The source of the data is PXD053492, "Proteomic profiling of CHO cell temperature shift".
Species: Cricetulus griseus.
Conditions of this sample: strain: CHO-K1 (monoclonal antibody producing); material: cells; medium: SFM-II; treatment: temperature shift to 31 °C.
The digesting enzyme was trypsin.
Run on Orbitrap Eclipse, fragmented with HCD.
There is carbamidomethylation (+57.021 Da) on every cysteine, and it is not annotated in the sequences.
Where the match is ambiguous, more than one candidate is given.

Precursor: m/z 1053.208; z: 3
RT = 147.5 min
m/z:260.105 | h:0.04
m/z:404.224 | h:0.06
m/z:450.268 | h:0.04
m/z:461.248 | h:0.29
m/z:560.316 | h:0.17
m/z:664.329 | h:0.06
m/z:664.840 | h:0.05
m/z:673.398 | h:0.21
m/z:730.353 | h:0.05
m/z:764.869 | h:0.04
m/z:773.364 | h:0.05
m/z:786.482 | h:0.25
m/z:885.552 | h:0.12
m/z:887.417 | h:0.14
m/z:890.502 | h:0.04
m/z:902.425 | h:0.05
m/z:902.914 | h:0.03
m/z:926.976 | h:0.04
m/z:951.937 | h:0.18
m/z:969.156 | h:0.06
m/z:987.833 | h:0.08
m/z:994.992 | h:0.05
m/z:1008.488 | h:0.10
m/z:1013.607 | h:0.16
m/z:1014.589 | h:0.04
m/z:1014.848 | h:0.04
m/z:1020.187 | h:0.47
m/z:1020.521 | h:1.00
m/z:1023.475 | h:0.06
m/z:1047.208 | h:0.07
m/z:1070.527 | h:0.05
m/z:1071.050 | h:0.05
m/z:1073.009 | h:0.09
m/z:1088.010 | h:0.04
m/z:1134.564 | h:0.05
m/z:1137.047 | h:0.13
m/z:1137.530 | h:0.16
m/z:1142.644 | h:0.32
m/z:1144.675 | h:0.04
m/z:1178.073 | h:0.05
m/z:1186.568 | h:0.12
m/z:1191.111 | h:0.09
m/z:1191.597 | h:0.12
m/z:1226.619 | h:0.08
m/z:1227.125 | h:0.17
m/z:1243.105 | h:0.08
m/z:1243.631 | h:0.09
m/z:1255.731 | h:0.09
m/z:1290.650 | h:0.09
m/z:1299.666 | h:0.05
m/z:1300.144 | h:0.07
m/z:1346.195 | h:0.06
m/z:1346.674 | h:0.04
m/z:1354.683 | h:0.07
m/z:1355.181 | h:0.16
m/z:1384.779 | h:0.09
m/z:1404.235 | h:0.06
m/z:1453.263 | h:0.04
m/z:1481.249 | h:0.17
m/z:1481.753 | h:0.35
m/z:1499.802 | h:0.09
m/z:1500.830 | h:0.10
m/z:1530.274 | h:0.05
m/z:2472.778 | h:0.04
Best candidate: VPGPVQQALQSAEMSLDEIEQVILVGGATR plus a sodium ion in place of a proton (+21.982 Da), site not determined
Match probability: 0.90
Also possible: none
Annotated peaks: 1020.521 y29^3+i, 1020.187 y29^3, 1481.753 y28^2+i, 1142.644 y11, 461.248 y5, 786.482 y8, 673.398 y7, 1481.249 y28^2, 1227.125 y23^2+i, 560.316 y6, 1013.607 y10, 1355.181 y25^2+i, 885.552 y9, 1191.111 y22^2, 1384.779 y13, 1290.650 y24^2, 1499.802 y14, 1255.731 y12, 987.833 y28^3, 1226.619 y23^2, 1047.208 parent-H2O^3, 1354.683 y25^2, 404.224 y4, 1404.235 y26^2, 1070.527 y20^2, 1134.564 y21^2, 890.502 b9, 450.268 b5